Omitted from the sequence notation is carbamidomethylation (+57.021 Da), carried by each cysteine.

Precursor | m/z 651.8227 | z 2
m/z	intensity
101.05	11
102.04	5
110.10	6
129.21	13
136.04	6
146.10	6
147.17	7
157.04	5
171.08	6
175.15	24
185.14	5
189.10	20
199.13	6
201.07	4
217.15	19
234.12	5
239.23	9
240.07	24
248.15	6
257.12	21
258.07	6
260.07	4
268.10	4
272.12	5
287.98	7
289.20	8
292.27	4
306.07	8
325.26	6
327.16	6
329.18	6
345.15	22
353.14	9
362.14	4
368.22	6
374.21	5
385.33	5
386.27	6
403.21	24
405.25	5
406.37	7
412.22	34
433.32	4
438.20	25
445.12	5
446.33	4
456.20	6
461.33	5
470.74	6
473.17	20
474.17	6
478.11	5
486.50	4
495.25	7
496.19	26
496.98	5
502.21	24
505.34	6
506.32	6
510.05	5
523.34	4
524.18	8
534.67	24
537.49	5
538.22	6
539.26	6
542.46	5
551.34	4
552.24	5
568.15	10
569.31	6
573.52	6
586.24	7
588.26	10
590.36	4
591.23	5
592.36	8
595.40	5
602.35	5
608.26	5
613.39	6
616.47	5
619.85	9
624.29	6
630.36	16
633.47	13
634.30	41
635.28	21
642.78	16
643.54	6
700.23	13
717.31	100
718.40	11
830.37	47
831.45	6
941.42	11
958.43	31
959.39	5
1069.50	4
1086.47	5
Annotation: 175.15: y1 +R; 289.20: y2 +N; 403.21: y3 +N; 502.21: y4 +V; 630.36: y5 +Q; 717.31: y6 +S; 830.37: y7 +I; 958.43: y8 +Q; 1086.47: y9 +Q; 217.15: b2 +SE; 345.15: b3 +Q; 473.17: b4 +Q; 586.24: b5 +I; 272.12: y2-NH3; 386.27: y3-NH3; 613.39: y5-NH3; 700.23: y6-NH3; 941.42: y8-NH3; 1069.50: y9-NH3; 199.13: b2-H2O; 327.16: b3-H2O; 456.20: b4-NH3; 189.10: a2; 445.12: a4; 642.78: precursor-H2O 2+; 474.17: b4 isotope; 718.40: y6 isotope; 831.45: y7 isotope; 959.39: y8 isotope
Candidate peptides:
- SEQQISQVNNR [0.99]
PTMs: none
Theoretical neutral mass: 1301.6324 Da
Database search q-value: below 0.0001
Measured neutral mass: 1301.631 Da

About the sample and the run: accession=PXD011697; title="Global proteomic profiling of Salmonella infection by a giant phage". The sample material stems from Salmonella phage SPN3US. Sample conditions: material: cells; medium: M9CA medium with glucose. The sample was digested using trypsin. The experiment used Orbitrap Fusion Lumos as its mass spectrometer. MS2 resolution: low (0.5 m/z tolerance).